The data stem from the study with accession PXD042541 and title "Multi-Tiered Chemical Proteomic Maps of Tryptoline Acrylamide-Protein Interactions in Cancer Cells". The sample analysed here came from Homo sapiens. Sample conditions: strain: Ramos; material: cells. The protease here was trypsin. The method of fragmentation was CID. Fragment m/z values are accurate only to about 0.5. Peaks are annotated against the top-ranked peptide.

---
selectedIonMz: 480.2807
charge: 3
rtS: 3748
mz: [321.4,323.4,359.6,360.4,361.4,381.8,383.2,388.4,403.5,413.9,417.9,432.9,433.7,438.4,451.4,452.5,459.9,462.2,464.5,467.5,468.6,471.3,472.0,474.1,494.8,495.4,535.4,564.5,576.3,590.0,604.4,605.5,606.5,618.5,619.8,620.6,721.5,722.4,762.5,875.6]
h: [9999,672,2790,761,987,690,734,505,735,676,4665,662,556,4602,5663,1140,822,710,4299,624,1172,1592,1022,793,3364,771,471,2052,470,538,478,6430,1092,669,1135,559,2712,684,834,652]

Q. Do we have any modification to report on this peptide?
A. Yes. Present: a TMTpro tag on K9.

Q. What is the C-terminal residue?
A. Lysine, i.e. K.

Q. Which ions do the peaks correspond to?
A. 451.4 -> y1, 564.5 -> y2, 403.5 -> y4++, 471.3 -> b4, 762.5 -> b6, 381.8 -> b6++, 875.6 -> b7, 438.4 -> b7++, 494.8 -> b8++, 452.5 -> y1 iso1

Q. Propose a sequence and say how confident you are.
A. VENQYQLLK(+304.21)
Assignment confidence: confident

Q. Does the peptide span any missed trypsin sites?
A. No site was missed.